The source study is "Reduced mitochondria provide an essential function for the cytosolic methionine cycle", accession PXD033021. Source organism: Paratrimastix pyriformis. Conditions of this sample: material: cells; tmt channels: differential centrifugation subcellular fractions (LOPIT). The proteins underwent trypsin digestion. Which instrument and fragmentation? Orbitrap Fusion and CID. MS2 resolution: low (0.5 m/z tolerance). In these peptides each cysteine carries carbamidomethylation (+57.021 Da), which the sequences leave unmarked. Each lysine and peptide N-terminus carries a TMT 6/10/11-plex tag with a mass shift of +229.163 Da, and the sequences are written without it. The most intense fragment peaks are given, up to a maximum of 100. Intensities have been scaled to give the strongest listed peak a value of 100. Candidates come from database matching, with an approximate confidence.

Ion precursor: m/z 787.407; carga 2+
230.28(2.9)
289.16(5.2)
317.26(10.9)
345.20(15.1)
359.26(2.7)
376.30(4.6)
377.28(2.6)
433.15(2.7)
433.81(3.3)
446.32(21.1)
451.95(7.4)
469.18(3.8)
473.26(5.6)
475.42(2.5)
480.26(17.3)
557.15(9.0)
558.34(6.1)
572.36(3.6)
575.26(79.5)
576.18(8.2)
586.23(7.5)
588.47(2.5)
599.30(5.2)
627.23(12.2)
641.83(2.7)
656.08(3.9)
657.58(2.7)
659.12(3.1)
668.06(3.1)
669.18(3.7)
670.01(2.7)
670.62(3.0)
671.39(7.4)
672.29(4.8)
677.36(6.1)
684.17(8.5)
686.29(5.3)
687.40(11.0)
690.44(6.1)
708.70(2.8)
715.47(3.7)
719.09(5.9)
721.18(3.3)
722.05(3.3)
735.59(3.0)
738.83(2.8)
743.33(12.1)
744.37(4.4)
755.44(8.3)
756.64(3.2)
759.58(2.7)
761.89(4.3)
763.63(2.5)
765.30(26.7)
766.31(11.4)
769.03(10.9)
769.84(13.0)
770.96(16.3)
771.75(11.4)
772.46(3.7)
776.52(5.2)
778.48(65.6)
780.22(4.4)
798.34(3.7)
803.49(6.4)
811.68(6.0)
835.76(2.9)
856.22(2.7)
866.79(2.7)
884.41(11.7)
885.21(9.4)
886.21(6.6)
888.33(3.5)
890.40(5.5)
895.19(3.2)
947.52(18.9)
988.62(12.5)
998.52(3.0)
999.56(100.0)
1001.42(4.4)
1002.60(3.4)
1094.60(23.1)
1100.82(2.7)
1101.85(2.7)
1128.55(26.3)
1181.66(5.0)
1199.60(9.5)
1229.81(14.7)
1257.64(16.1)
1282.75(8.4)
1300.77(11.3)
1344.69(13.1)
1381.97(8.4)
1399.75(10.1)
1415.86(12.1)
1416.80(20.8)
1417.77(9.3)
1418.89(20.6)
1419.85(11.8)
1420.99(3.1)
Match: SYFGSLDEATVR [confident]
Mods: only the fixed ones
Formula: C67[13C]4H109N16[15N]O23
Theoretical neutral mass: 1572.7987 Da
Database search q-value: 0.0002
Organism: Paratrimastix pyriformis
Measured neutral mass: 1572.799 Da
Residues the ladder does not order: none
Peaks accounted for: 289.16 = a1, 317.26 = b1, 446.32 = y4, 480.26 = b2, 575.26 = y5, 576.18 = y5 isotope, 599.30 = a3, 627.23 = b3, 690.44 = y6, 743.33 = a5, 778.48 = prec-H2O++, 803.49 = y7, 884.41 = b6, 890.40 = y8, 947.52 = y9, 999.56 = b7, 1094.60 = y10, 1128.55 = b8, 1181.66 = b9-H2O, 1199.60 = b9, 1257.64 = y11, 1300.77 = b10, 1399.75 = b11